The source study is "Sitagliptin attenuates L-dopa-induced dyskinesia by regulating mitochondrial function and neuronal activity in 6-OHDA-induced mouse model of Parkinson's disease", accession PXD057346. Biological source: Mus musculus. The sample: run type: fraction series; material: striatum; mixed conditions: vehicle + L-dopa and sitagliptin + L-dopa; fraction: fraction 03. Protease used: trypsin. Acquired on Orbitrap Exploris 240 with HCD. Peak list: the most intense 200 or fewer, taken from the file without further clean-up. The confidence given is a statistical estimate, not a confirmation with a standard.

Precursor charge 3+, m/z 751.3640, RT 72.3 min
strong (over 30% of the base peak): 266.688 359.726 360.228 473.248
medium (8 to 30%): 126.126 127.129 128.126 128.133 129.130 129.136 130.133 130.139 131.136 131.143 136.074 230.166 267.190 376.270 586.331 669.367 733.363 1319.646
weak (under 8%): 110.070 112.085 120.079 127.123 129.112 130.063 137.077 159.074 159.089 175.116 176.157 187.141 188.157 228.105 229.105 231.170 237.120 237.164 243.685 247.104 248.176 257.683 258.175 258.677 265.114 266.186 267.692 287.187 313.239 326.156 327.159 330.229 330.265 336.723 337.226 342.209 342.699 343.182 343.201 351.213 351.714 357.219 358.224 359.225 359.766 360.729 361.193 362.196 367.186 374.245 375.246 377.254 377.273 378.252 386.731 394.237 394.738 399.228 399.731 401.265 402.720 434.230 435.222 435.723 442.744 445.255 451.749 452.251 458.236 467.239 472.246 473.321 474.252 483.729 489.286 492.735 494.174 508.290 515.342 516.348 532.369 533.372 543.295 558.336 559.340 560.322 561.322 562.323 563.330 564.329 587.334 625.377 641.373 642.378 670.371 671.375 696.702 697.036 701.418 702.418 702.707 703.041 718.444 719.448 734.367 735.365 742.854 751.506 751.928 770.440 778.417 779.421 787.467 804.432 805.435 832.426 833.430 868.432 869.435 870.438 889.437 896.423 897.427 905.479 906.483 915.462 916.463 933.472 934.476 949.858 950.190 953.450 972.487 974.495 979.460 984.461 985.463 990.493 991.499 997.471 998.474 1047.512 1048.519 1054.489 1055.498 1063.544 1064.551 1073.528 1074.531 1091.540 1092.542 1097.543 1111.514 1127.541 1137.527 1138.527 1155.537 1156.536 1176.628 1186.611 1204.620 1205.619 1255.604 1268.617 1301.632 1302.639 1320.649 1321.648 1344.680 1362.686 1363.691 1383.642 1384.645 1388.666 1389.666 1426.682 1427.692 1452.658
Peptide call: (+229.16)-GADIM(+15.99)YTGTLDC(+47.98)WRK(+229.16) (probable)
Elemental formula: C91[13C]8H156N22[15N]2O31S2
Explained intensity: 81%
Taxon: Mus musculus
Neutral mass: 2251.070 Da
Residues the ladder does not order: none
Fragment matches: y1 at 376.270; y2 at 532.369; y2^2+ at 266.688; y3 at 718.444; y3^2+ at 359.726; y4 at 869.435; y4^2+ at 435.222; y5 at 984.461; y5^2+ at 492.735; y6 at 1097.543; y8 at 1255.604; b1 at 287.187; b2 at 358.224; b3 at 473.248; b4 at 586.331; b5 at 733.363; b6 at 896.423; b7 at 997.471; b8 at 1054.489; b9 at 1155.537; b10 at 1268.617; b11 at 1383.642; y2-NH3 at 515.342; y2-NH3^2+ at 258.175; y3-NH3 at 701.418; y3-NH3^2+ at 351.213; y5-H2O^2+ at 483.729; b5-CH4SO at 669.367; b6-CH4SO at 832.426; b7-CH4SO at 933.472; b7-H2O at 979.460; b8-CH4SO at 990.493; b9-CH4SO at 1091.540; b9-H2O at 1137.527; b10-CH4SO at 1204.620; b11-CH4SO at 1319.646; a2 at 330.229; a3 at 445.255; a4 at 558.336; a6 at 868.432; a9 at 1127.541; int TG at 159.074; int YT-CO at 237.120; int YT-H2O at 247.104; int YT at 265.114; int WR at 343.182; int C(+47.98)WR at 494.174; Imm-R-NH3 at 112.085; Imm-R at 129.112; Imm-Y at 136.074; Imm-W at 159.089; whole tag at 230.166; reporter at 126.126; reporter at 127.123; reporter at 127.129; reporter at 128.126; reporter at 128.133; reporter at 129.130; reporter at 129.136; reporter at 130.133; reporter at 130.139; reporter at 131.136; reporter at 131.143; Imm-Y 13C at 137.077; whole tag 13C at 231.170; y2-NH3^2+ 13C at 258.677; y2^2+ 13C at 267.190; y2^2+ 13C2 at 267.692; y3-NH3^2+ 13C at 351.714; y3^2+ 13C at 360.228; y3^2+ 13C2 at 360.729; y1 13C at 377.273; y4^2+ 13C at 435.723; b3 13C at 474.252; y2-NH3 13C at 516.348; y2 13C at 533.372; a4 13C at 559.340; b4 13C at 587.334; b5-CH4SO 13C at 670.371; b5-CH4SO 13C2 at 671.375; y3-NH3 13C at 702.418; y3 13C at 719.448; b5 13C at 734.367; b5 13C2 at 735.365; b6-CH4SO 13C at 833.430; y4 13C at 870.438; b6 13C at 897.427; b7-CH4SO 13C at 934.476; y5 13C at 985.463; b8-CH4SO 13C at 991.499; b7 13C at 998.474; b8 13C at 1055.498; b9-CH4SO 13C at 1092.542; b9-H2O 13C at 1138.527; b9 13C at 1156.536; b10-CH4SO 13C at 1205.619; b11-CH4SO 13C at 1320.649; b11-CH4SO 13C2 at 1321.648; b11 13C at 1384.645